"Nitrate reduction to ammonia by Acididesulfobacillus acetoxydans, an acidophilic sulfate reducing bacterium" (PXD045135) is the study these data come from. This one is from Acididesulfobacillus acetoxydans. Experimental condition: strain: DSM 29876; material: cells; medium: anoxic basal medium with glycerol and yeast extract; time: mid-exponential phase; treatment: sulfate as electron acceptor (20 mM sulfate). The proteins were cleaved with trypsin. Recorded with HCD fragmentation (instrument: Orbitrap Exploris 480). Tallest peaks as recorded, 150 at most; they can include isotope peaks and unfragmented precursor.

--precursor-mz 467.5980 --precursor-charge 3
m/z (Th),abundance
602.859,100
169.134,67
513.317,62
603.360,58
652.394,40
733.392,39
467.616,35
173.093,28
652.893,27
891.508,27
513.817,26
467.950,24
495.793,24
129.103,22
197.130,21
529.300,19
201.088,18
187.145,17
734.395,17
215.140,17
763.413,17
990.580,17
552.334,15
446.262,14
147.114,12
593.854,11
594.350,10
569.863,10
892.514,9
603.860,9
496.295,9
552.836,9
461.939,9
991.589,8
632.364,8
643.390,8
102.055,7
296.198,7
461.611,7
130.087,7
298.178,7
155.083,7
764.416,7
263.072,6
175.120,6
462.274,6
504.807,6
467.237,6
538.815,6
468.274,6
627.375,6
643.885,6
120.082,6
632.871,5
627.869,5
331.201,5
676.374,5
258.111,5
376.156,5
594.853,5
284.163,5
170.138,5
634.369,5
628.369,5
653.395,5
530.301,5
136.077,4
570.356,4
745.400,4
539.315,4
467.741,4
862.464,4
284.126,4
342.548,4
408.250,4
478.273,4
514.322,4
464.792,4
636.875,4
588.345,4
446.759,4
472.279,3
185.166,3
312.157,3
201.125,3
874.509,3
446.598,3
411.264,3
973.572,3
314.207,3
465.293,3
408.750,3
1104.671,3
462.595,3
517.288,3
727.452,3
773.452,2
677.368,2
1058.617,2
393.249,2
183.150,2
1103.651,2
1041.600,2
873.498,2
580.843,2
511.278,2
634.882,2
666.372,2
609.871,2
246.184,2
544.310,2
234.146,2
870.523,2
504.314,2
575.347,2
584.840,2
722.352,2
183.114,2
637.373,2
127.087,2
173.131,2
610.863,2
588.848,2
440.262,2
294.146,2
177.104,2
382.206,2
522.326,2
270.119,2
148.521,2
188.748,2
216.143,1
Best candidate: M[Oxidation]DLPLGIKGERR (90%)
Calculated monoisotopic mass: 1399.7606 Da | Mass error: +8.3 ppm | Cleavages seen: 7 of 11 | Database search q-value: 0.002 | Order taken from the database: G6-K8, G9-R11
Marked peaks: 102.055 immonium E, 175.120 y1+, 263.072 b2+, 312.157 b3-CH4SO+, 342.548 y9+++, 376.156 b3+, 408.250 y7++, 408.750 y7++ isotope, 446.262 precursor-CH4SO+++, 446.598 precursor-CH4SO+++ isotope, 464.792 y8++, 465.293 y8++ isotope, 504.314 y9-H2O++, 504.807 y9-NH3++, 513.317 y9++, 513.817 y9++ isotope, 514.322 y9++ 2nd isotope, 517.288 y4+, 569.863 y10++, 627.375 y11++
Probable second peptide in the scan: PVTLVKERFPSK [z=3] - 147.114 y1+, 197.130 b2+, 234.146 y2+, 298.178 b3+, 331.201 y3+, 411.264 b4+, 478.273 y4+, 634.369 y5+, 763.413 y6+, 891.508 y7+, 990.580 y8+